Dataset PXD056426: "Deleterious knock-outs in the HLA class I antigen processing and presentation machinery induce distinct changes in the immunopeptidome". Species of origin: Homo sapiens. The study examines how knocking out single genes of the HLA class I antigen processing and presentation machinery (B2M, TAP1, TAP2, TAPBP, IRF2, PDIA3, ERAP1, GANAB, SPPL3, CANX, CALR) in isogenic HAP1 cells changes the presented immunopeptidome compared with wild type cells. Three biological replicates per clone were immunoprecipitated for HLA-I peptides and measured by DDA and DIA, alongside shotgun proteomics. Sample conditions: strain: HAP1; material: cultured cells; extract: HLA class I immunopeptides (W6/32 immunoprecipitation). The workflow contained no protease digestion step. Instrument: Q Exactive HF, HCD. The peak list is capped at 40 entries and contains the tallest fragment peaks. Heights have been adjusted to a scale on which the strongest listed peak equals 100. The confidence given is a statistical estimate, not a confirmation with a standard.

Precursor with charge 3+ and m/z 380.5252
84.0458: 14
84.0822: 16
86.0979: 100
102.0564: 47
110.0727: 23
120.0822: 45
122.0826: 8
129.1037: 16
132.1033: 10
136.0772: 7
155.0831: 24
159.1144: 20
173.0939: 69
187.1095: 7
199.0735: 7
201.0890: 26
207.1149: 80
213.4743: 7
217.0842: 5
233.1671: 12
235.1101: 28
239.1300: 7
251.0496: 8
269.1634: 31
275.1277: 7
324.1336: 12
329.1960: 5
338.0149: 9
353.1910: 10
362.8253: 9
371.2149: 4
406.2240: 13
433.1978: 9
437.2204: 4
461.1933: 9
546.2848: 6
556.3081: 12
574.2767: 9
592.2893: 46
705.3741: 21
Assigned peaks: [(132.1033, "y1 +L"), (269.1634, "y2 +H"), (406.2240, "y3 +H"), (592.2893, "y5 +GE"), (705.3741, "y6 +I"), (353.1910, "y6^2"), (201.0890, "b2 +AE"), (574.2767, "y5-18"), (173.0939, "a2"), (199.0735, "int. ES-18"), (207.1149, "int. SF-28"), (217.0842, "int. ES"), (235.1101, "int. SF"), (275.1277, "int. HH"), (324.1336, "int. GEH"), (437.2204, "int. IGEH"), (461.1933, "int. GEHH"), (84.0458, "Imm-E-18"), (86.0979, "Imm-L/I"), (102.0564, "Imm-E"), (110.0727, "Imm-H"), (120.0822, "Imm-F")]
Interpretation: AESFIGEHHL
Confidence: 99%
Mods: none
Elemental formula: C51H74N14O16
Calculated monoisotopic mass: 1138.5407 Da
Intensity explained: 77%
Bond coverage: 6 of 9
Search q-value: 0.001
Source protein: Intron Large complex component GCFC2 (GCFC2, P16383)
Position in protein: 762-771
Protein's organism: Homo sapiens
Precursor neutral mass: 1138.554 Da
Residues whose order the peaks leave open: A1-E2, S3-F4, G6-E7